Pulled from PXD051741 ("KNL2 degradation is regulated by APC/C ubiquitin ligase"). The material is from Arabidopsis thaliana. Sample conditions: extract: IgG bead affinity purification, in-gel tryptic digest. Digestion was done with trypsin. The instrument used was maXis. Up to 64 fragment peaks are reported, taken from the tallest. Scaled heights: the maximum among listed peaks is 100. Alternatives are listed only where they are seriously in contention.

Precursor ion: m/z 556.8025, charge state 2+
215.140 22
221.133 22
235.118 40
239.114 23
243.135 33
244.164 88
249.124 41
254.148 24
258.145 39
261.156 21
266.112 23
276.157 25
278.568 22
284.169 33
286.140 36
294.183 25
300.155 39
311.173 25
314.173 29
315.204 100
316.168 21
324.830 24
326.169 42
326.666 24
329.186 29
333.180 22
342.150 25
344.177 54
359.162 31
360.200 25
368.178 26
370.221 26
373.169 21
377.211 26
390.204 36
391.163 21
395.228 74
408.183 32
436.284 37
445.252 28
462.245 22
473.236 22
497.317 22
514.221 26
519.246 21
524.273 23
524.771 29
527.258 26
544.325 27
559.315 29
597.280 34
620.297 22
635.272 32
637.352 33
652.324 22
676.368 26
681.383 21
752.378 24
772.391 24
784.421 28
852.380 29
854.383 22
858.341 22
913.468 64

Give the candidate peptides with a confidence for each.
AKEFLETFK [0.99]

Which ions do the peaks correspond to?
[(294.183, "y2"), (311.173, "b3-H2O"), (329.186, "b3"), (377.211, "y3-H2O"), (395.228, "y3"), (524.273, "y4"), (637.352, "y5"), (784.421, "y6"), (913.468, "y7")]

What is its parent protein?
Glycerol-3-phosphate dehydrogenase SDP6, mitochondrial (SDP6, Q9SS48), residues 608 to 616.

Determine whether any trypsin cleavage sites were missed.
1 found, after K2.

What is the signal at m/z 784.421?
m/z 784.421 corresponds to y6, i.e. the last 6 residues (FLETFK), charge 1+.

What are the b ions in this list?
b3.